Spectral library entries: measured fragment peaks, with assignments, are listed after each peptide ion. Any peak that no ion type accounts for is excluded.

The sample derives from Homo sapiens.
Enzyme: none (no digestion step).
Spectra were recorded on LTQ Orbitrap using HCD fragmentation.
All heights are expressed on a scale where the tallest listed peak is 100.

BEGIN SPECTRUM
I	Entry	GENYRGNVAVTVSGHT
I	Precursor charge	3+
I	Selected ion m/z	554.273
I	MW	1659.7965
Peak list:
110.071 37% H immonium
136.075 27% Y immonium
159.076 24% a(2)
173.128 23% int(VT-CO)
187.071 17% b(2)
195.087 9% int(GH)
201.122 19% int(VT)
239.113 18% y(2)-H2O
257.124 27% y(2)
282.119 13% int(SGH)
296.134 9% y(3)-H2O
314.144 20% y(3)
381.186 11% int(VSGH)
383.166 18% y(4)-H2O
401.176 71% y(4)
437.195 10% b(8)-NH3++
445.708 13% b(8)++
454.239 12% y(13)+++
472.713 13% b(9)-NH3++
482.235 24% y(5)-H2O
500.244 47% y(5)
583.280 26% y(6)-H2O
599.315 11% y(12)++
601.291 100% y(6)
682.346 19% y(7)-H2O
700.360 65% y(7)
737.869 17% y(14)++
771.400 20% y(8)
791.341 47% b(7)
862.415 22% a(8)
890.408 40% b(8)
933.450 15% a(9)
961.444 92% b(9)
1060.513 15% b(10)
END SPECTRUM
Probability correct: 0.99

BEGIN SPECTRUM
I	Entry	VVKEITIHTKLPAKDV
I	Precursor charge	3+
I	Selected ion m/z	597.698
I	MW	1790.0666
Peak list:
110.071 40% H immonium
171.148 100% a(2)
199.143 30% b(2)
233.112 19% y(2)
297.191 20% int(PAK)
456.281 14% b(4)
504.792 13% y(9)++
529.296 44% y(5)
531.648 42% y(14)+++
564.673 16% y(15)+++
565.008 21% y(15)+++ 13C
592.024 15% p-NH3+++
668.403 18% y(12)++
732.924 33% y(13)++
787.962 15% y(14)-H2O++
788.465 18% y(14)-H2O++ 13C
796.970 80% y(14)++
846.501 13% y(15)++
871.522 20% y(8)
1008.579 18% y(9)
END SPECTRUM
Probability correct: 0.99